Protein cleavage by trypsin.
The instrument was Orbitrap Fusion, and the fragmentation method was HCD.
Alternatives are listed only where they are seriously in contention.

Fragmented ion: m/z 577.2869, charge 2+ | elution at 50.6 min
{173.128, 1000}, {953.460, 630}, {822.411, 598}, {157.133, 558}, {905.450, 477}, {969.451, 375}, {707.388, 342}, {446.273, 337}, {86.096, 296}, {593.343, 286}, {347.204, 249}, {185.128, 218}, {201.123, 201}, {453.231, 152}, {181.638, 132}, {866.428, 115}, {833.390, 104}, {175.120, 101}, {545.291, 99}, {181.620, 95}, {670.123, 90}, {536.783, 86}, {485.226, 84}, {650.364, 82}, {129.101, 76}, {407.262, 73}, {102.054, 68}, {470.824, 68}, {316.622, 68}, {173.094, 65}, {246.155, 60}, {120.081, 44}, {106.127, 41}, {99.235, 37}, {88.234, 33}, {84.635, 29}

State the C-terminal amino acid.
Arginine [R].

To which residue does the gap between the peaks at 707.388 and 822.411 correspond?
A gap of 115.023 fits aspartate (D), residue mass 115.027.

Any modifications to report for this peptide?
Yes. On the peptide: oxidation on M3.

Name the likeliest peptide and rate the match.
  ALM(ox)DNFVTAR - firm

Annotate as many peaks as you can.
y1 (175.12) | y2 (246.16) | y3 (347.20) | y4 (446.27) | y5 (593.34) | y6 (707.39) | y7 (822.41) | y8 (969.45) | y8++ (485.23) | b2 (185.13) | y8-CH4SO (905.45) | y8-CH4SO++ (453.23) | a2 (157.13) | p-CH4SO++ (545.29) | TA internal (173.09) | VT-CO internal (173.13) | VT internal (201.12) | imm L/I (86.10) | imm F (120.08)

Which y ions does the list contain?
y1, y2, y3, y4, y5, y6, y7 and y8.

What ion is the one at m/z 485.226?
You are looking at y8++ at m/z 485.226, which corresponds to the last 8 residues (MDNFVTAR), charge 2+.